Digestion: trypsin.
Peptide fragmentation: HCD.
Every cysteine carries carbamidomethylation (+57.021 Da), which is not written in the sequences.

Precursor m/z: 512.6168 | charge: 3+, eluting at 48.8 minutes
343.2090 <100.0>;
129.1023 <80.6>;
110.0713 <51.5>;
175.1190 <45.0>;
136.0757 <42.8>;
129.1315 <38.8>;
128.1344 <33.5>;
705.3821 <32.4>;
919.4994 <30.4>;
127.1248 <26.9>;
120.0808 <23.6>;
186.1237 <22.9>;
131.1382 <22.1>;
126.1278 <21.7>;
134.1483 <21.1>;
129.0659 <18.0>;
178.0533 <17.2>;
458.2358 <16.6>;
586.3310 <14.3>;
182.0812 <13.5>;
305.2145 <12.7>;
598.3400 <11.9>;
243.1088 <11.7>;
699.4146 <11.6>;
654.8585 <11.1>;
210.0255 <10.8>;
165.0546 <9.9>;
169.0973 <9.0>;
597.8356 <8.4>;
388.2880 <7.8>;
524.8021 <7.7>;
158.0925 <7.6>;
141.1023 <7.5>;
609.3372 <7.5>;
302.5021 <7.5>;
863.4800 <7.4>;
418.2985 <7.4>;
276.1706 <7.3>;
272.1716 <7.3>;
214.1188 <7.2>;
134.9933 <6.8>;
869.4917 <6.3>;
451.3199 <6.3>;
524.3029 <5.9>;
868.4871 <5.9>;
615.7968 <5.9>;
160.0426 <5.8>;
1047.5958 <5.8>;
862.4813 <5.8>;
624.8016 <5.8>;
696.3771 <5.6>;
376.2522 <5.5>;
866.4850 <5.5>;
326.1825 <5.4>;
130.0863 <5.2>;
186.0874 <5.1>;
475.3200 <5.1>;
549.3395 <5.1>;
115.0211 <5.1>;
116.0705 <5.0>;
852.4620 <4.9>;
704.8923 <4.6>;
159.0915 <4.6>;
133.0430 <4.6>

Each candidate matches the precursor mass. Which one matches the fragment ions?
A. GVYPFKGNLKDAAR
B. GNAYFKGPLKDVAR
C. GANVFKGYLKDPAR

The answer is C, GANVFKGYLKDPAR. Matched b and y ions per candidate: 1 for A, 2 for B and 12 for C.

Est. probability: 99%
Assignments:
y1 +R	175.1190
y3 +PA	343.2090
y4 +D	458.2358
y5 +K	586.3310
y6 +L	699.4146
y7 +Y	862.4813
y8 +G	919.4994
y9 +K	1047.5958
y9 2+	524.3029
y10 2+ +F	597.8356
b2 +GA	129.0659
b3 +N	243.1088
y1-NH3	158.0925
y3-NH3	326.1825
imm(F)	120.0808
imm(Y)	136.0757
y9 2+ M+1	524.8021
y10 2+ M+1	598.3400